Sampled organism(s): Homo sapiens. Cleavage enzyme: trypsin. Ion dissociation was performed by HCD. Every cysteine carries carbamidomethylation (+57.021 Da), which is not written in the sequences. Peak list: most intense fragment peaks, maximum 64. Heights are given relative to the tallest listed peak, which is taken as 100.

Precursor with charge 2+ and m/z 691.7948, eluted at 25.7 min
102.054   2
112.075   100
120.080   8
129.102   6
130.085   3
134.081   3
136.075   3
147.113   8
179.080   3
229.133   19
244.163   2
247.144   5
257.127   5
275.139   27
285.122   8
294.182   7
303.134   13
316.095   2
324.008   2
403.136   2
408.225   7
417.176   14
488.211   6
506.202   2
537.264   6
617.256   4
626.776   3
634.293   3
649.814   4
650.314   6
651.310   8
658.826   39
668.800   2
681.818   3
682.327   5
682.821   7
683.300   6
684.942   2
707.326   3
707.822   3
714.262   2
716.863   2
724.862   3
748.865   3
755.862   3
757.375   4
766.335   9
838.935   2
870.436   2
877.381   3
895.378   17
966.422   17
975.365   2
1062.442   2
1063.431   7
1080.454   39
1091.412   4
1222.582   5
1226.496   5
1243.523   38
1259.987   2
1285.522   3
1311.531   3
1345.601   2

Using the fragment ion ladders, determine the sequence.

Given a precursor m/z of 691.7948 and a charge of 2+, the neutral mass equals 1381.575 Da.

y ladder from the C-terminus, baseline water + proton = 19.018:
y1 147.113: +128.095 = K
y2 294.182: +147.069 = F
y3 408.225: +114.043 = N
y4 537.264: +129.039 = E
y5 651.310: +114.046 = N
y6 766.335: +115.025 = D
y7 895.378: +129.043 = E
y8 966.422: +71.044 = A
y9 1080.454: +114.032 = N
y10 1243.523: +163.069 = Y
End of the y ladder to MH+: 139.06 = P with the terminal +42.01

b series, N-terminal end first, starting from the mass of a proton (1.007):
b(n) 303.134: +302.127 = unidentified residues
b(n) 417.176: +114.042 = N
b(n) 488.211: +71.035 = A
b(n) 617.256: +129.045 = E
b(n) 975.365: +358.109 = unidentified residues
Spacing between the final b ion and MH+ minus water: 389.21 = unidentified residues

The matched sequence, [+42.0106]-PYNAEDNENFK, has a theoretical mass of 1381.579 Da.

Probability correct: 99%
Labelled peaks:
112.075  a1
1080.454  y9
1243.523  y10
275.139  a2
895.378  y7
966.422  y8
417.176  b3
303.134  b2
766.335  y6
651.310  y5
147.113  y1
285.122  b2-H2O
120.080  imm F
1063.431  y9-NH3
408.225  y3
294.182  y2
537.264  y4
488.211  b4
129.102  y1-H2O
1226.496  y10-NH3
617.256  b5
130.085  y1-NH3
136.075  imm Y
102.054  imm E
975.365  b8
1062.442  y9-H2O
714.262  b6-H2O